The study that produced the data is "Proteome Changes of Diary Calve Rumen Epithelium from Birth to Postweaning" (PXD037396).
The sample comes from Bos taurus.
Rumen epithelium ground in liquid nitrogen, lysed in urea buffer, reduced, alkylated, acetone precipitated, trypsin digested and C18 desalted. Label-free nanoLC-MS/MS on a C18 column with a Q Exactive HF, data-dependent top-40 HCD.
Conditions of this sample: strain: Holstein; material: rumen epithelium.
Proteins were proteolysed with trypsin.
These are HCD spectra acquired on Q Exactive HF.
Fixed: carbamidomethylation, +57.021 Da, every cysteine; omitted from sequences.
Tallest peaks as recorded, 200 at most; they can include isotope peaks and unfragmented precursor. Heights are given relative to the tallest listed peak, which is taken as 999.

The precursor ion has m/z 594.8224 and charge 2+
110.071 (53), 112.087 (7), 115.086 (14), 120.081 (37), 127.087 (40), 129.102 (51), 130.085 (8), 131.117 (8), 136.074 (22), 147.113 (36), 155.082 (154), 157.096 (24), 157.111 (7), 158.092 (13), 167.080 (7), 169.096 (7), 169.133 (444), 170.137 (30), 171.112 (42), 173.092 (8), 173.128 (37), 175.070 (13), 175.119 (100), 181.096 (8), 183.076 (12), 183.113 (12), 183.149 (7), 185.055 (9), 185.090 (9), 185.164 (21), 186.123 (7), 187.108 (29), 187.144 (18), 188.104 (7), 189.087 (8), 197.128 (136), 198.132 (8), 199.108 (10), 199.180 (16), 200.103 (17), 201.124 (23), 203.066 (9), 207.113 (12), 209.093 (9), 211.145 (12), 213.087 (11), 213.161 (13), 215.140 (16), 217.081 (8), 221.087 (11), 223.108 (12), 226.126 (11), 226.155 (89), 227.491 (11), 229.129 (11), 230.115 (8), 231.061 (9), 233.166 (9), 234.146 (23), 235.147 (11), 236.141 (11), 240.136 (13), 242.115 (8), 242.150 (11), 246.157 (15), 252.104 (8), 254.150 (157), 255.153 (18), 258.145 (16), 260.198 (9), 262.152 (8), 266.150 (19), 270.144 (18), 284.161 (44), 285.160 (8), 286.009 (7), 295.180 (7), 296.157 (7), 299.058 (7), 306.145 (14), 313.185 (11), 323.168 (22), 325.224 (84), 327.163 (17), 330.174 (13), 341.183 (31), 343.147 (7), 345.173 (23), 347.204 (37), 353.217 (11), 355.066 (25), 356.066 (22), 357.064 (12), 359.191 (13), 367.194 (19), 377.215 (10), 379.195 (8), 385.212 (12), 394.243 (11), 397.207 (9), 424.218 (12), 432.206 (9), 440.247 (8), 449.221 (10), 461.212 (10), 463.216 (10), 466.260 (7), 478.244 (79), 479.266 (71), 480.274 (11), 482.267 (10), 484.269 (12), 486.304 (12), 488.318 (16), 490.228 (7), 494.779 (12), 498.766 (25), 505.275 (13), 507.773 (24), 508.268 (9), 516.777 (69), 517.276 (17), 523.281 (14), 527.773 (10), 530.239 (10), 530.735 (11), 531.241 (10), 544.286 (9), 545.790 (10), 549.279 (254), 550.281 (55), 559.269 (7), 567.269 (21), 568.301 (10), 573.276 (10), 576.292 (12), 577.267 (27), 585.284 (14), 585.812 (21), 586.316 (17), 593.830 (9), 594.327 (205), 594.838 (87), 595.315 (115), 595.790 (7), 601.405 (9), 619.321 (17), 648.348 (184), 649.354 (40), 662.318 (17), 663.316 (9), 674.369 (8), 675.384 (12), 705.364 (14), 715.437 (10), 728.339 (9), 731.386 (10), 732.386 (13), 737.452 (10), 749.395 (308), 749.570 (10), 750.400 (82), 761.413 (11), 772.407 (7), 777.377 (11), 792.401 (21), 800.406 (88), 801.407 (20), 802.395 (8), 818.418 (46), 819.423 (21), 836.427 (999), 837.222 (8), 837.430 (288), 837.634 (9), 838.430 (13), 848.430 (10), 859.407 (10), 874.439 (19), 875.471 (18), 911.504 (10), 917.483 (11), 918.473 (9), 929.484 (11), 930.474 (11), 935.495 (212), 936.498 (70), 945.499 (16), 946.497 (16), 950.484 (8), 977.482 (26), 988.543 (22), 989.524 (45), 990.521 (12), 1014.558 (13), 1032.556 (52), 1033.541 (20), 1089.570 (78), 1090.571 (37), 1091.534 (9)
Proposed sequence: VGPVSTVAMTAR
Confidence: 99%
Modified residues: none
Elemental formula: C50H89N15O16S
Precursor mass error: -2.5 ppm
Bonds covered: 11 of 11
Order taken from the database: none
Peak identities:
112.087	immonium R-NH3
127.087	internal GP-CO
129.102	a2
155.082	internal GP
157.096	b2
158.092	y1-NH3
169.096	internal VS-H2O
169.133	internal PV-CO
170.137	internal PV-CO 13C
171.112	internal VA
173.092	internal TA
173.128	internal TV-CO
175.119	y1
183.113	internal TV-H2O
187.108	internal VS
189.087	internal ST
197.128	internal PV
198.132	internal PV 13C
201.124	internal TV
226.155	a3
229.129	y2-NH3
236.141	b3-H2O
246.157	y2
254.150	b3
255.153	b3 13C
266.150	internal PVS-H2O
284.161	internal PVS
325.224	a4
330.174	y3-NH3
341.183	internal GPVS
347.204	y3
353.217	b4
359.191	internal STVA
440.247	b5
461.212	y4-NH3
478.244	y4
507.773	y10-H2O++
508.268	y10-NH3++
516.777	y10++
517.276	y10++ 13C
523.281	b6-H2O
549.279	y5
550.281	y5 13C
585.812	precursor-H2O++
586.316	precursor-H2O++ 13C
648.348	y6
649.354	y6 13C
731.386	y7-H2O
749.395	y7
750.400	y7 13C
818.418	y8-H2O
819.423	y8-H2O 13C
836.427	y8
837.430	y8 13C
838.430	y8 13C2
917.483	y9-H2O
918.473	y9-NH3
935.495	y9
936.498	y9 13C
1032.556	y10
1089.570	y11
1090.571	y11 13C